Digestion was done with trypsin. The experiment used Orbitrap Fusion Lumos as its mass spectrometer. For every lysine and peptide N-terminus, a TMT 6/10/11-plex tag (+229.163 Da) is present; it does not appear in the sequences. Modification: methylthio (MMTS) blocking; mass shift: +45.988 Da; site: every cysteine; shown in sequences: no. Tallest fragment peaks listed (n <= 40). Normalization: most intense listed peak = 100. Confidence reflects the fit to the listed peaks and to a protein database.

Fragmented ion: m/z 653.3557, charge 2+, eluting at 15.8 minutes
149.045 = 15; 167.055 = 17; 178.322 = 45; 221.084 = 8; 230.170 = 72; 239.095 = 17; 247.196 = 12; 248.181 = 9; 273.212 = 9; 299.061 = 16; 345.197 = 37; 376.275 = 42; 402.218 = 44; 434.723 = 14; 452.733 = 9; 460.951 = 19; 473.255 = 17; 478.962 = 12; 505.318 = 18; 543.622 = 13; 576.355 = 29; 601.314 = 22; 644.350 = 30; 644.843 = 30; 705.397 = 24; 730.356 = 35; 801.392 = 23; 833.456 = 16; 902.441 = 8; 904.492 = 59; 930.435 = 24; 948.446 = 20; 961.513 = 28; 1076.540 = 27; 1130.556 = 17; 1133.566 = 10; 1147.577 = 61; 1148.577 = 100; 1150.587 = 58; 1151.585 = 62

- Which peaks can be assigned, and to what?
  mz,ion
376.275,y1 +K
505.318,y2 +E
576.355,y3 +A
705.397,y4 +E
833.456,y5 +Q
961.513,y6 +Q
345.197,b1 +D
473.255,b2 +Q
601.314,b3 +Q
730.356,b4 +E
801.392,b5 +A
930.435,b6 +E
902.441,a6
644.350,precursor-H2O 2+
644.843,precursor-NH3 2+
230.170,tag ion

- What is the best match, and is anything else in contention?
  DQQEAEK - secure, 99%

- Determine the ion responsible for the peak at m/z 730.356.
  The ion at m/z 730.356 is b4, corresponding to the first 4 residues (DQQE), charge 1+.

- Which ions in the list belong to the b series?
  b1, b2, b3, b4, b5 and b6.

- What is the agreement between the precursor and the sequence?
  Error -0.7 ppm vs. calculated m/z 653.3562.